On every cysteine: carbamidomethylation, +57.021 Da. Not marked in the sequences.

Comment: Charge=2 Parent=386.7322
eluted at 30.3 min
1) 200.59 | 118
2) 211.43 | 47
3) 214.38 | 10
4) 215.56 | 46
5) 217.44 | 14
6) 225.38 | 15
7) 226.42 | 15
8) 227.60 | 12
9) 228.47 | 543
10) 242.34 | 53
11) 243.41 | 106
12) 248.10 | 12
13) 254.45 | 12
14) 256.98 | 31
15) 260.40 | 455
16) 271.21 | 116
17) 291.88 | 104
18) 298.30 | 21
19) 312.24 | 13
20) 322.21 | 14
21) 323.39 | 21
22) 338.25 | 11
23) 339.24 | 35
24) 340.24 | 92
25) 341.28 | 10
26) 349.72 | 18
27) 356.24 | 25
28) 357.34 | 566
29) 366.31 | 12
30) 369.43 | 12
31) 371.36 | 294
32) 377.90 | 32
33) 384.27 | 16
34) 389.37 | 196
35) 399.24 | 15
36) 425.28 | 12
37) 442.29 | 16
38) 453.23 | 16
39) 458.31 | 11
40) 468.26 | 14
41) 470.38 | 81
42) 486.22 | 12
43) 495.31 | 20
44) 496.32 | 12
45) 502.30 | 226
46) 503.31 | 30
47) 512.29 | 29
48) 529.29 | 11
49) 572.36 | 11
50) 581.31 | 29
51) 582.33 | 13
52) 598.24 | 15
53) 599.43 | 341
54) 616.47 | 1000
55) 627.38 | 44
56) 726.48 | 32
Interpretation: GVNLEIK
How sure: 0.98
Not ruled out: none close
Mods: none
Monoisotopic mass: 771.4491 Da
Precursor mass error: +1.0 ppm
Matched intensity: 55%
Measured neutral mass: 771.450 Da
Stretches of unproven order: G1-V2, I6-K7
What each peak is: 242.34 = y2-H2O, 260.40 = y2, 271.21 = b3, 356.24 = a4, 371.36 = y3-H2O, 377.90 = precursor-H2O++, 389.37 = y3, 495.31 = b5-H2O, 502.30 = y4, 503.31 = y4 isotope, 599.43 = y5-NH3, 616.47 = y5

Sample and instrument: Organism: Bacillus subtilis subsp. subtilis NCIB 3610 = ATCC 6051 = DSM 10. Conditions of this sample: strain: NCIB 3610; material: pellicle biofilm cells; time: 32 h. Enzyme: trypsin. The peptide ions were fragmented by HCD. Fragment masses are of low resolution, good to about 0.5 m/z.